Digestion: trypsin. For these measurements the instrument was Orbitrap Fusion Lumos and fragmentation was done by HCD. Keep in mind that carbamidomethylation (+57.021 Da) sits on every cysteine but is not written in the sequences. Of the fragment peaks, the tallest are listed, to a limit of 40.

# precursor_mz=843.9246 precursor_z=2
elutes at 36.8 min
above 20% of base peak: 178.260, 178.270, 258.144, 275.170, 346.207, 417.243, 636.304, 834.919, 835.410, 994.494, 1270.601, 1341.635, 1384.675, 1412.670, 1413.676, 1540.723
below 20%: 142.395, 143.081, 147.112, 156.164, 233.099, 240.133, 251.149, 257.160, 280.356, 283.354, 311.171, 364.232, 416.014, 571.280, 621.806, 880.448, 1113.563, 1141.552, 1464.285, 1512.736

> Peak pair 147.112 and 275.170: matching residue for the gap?
The separation is 128.058, consistent with glutamine (Q) at residue mass 128.059.

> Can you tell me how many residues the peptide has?
The peptide is 15 residues long.

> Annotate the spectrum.
147.112,y_1 +K
275.170,y_2 +Q
346.207,y_3 +A
417.243,y_4 +A
880.448,b_8
994.494,b_9 +N
1141.552,b_10 +F
571.280,b_10++
1270.601,b_11 +E
1341.635,b_12 +A
1412.670,b_13 +A
1540.723,b_14 +Q
257.160,y_2-H2O
258.144,y_2-NH3
1113.563,a_10
1384.675,a_13
1512.736,a_14
834.919,parent-H2O++
835.410,parent-NH3++
143.081,int AA
1413.676,b_13 M+1

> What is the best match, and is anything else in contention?
ASTSRYTLNFEAAQK (firm)

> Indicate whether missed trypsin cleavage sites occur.
Count: 1. Location: after R5.

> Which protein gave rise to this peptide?
Versican core protein (VCAN, A0A2I3M813, Papio anubis), residues 156 to 170.

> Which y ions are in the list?
y1, y2, y3 and y4.